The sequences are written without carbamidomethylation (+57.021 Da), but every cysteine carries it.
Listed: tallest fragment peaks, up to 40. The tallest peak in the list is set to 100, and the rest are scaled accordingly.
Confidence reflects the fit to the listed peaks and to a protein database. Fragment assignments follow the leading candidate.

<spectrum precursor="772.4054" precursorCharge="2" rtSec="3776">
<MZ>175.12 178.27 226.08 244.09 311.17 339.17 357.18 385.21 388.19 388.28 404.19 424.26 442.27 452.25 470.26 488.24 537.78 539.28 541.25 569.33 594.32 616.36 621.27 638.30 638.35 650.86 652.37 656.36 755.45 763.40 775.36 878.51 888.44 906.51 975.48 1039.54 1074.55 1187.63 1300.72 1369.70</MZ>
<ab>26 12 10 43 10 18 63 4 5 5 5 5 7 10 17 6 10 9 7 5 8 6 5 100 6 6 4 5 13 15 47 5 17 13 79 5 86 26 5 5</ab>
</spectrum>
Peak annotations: y_1 at 175.12, b_2-H2O at 226.08, b_2 at 244.09, b_3-H2O at 339.17, b_3 at 357.18, y_6++ at 388.19, y_3 at 404.19, a_4 at 442.27, b_4-H2O at 452.25, b_4 at 470.26, y_8++ at 488.24, y_9++ at 537.78, y_4 at 541.25, b_5 at 569.33, y_10++ at 594.32, y_5-NH3 at 621.27, y_5 at 638.30, b_6-H2O at 638.35, y_11++ at 650.86, b_6 at 656.36, p-H2O++ at 763.40, y_6 at 775.36, a_8 at 878.51, y_7 at 888.44, b_8 at 906.51, y_8 at 975.48, y_9 at 1074.55, y_10 at 1187.63, y_11 at 1300.72, b_12 at 1369.70
Sequence: ENLIVSLHPHNDR (confidence 0.99)
Formula: C66H106N22O21
Error: +3.9 ppm
Backbone bonds with an ion: 10 of 12
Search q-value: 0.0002
From protein: 2-isopropylmalate synthase (leuA2, Q2K5Q2)
Precursor neutral mass: 1542.796 Da

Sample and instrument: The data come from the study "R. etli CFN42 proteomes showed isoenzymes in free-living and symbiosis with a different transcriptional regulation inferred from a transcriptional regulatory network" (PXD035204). The sample was sourced from Rhizobium etli CFN 42. Comparative proteomics of Rhizobium etli CFN42 grown free-living for 6 h in ammonium-succinate minimal medium versus bacteroids isolated from Phaseolus vulgaris nodules at 18 days post-inoculation. Protein profiles were used to identify condition-specific isoenzymes and to infer transcriptional regulatory networks for each state. Protein cleavage by trypsin. Run on LTQ, fragmented with HCD.